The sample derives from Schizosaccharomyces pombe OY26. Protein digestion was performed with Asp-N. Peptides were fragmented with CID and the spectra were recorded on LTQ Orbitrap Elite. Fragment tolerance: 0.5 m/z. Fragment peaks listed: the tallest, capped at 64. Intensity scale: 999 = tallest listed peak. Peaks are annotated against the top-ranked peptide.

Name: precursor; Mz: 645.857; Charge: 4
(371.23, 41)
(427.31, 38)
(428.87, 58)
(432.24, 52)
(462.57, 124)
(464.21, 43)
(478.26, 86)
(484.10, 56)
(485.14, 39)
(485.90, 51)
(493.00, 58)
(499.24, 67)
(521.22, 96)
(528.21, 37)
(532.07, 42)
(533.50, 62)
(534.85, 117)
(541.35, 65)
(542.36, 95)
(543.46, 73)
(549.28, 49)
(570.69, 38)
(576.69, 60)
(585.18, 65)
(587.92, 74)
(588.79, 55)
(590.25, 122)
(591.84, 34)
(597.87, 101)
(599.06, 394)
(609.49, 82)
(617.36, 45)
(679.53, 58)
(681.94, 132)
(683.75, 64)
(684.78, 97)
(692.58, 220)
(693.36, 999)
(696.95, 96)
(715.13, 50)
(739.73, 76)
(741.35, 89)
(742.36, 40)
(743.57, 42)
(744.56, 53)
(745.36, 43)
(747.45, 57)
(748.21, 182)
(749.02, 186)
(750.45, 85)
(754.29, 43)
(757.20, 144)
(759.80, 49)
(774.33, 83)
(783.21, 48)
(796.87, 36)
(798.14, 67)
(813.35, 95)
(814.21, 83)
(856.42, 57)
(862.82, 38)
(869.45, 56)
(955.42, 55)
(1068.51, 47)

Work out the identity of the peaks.
y4 432.24 | y14+++ 462.57 | b8++ 478.26 | b9++ 534.85 | y12++ 587.92 | b10++ 599.06 | y14++ 693.36 | y7 or b6 741.35 | y15++ 757.20 | b14-H2O++ or b14-NH3++ 774.33 | y16++ 813.35 | y9 869.45 | b8 955.42 | b9 1068.51

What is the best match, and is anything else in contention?
DRKIDIDVLQPLASFGATAHKIAT
Confidence: secure, 99%

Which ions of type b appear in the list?
b8, b9 and b10.

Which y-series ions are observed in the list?
y4, y9, y12, y14, y15 and y16.

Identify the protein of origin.
Adenylosuccinate lyase (ade8, O60105), residues 241 to 264.